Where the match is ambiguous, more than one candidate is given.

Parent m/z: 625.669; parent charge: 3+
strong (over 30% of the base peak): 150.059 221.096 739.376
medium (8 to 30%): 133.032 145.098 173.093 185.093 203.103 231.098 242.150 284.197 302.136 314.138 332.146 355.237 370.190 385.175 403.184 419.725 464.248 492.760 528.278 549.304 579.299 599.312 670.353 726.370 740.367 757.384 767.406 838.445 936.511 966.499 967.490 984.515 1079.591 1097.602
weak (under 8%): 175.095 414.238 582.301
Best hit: TALQNAASVAGLLITTEAM [99%]
PTMs: none | Molecular formula: C80H139N21O28S | Cleavages seen: 10 of 18 | From protein: Chaperonin GroEL (groEL, P0CB35) | Residues: 502-520 | Protein's organism: Brucella abortus | Observed mass: 1873.985 Da | Peptide ends: one end was not made by the enzyme | Order not shown by the fragments: T1-A2, L3-Q4, V9-G11, L13-E17
Fragment matches: 150.059 -> y1; 221.096 -> y2; 739.376 -> b8-H2O; 984.515 -> b11; 173.093 -> b2; 185.093 -> int(TT-H2O); 231.098 -> int(TE); 242.150 -> int(LQ); 838.445 -> b9-H2O; 599.312 -> b6; 966.499 -> b11-H2O; 757.384 -> b8; 314.138 -> int(TTE-H2O); 740.367 -> b8-NH3; 1097.602 -> b12; 670.353 -> b7; 403.184 -> int(TTEA); 145.098 -> a2; 528.278 -> b5; 967.490 -> b11-NH3; 203.103 -> int(TT); 355.237 -> int(AGLL); 302.136 -> int(TEA); 332.146 -> int(TTE); 284.197 -> int(GLL); 1079.591 -> b12-H2O; 414.238 -> b4

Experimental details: Material from Brucella abortus was analysed. Proteins were proteolysed with trypsin. MS instrument: Q Exactive.